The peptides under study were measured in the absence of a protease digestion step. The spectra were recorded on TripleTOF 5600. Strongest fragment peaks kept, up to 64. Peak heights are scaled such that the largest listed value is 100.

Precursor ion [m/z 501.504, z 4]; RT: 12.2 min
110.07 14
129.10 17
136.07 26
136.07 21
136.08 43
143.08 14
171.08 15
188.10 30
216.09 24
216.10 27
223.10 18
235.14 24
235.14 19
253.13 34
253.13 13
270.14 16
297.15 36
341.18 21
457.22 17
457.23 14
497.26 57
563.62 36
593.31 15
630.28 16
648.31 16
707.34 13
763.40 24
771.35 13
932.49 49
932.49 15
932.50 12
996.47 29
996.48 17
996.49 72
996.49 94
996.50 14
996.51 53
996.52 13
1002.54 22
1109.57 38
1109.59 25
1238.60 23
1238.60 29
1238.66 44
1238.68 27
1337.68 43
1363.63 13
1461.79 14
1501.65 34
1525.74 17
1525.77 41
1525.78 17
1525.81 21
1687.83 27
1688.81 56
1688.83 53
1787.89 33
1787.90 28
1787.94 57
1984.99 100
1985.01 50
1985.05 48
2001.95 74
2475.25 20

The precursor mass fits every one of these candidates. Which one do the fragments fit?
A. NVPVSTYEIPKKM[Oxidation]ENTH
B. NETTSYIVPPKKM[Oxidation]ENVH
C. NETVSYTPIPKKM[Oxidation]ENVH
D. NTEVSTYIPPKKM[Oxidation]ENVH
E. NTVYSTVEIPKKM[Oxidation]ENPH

NTVYSTVEIPKKM[Oxidation]ENPH (E). Matching the b and y ions to the spectrum gives 1 for A, 0 for B, 0 for C, 2 for D and 12 for E.

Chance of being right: 0.99
Ion assignments: 110.07 imm(H), 136.07 imm(Y), 188.10 a2, 216.10 b2, 253.13 y2, 297.15 b3-H2O, 497.26 precursor-NH3(4+), 563.62 y14(3+), 648.31 b6-H2O, 707.34 y6-CH4SO, 763.40 y13(2+), 771.35 y6, 932.50 y8-CH4SO, 996.49 y8, 1109.57 y9, 1238.60 y10, 1337.68 y11, 1461.79 y13-CH4SO, 1525.77 y13, 1688.83 y14, 1787.90 y15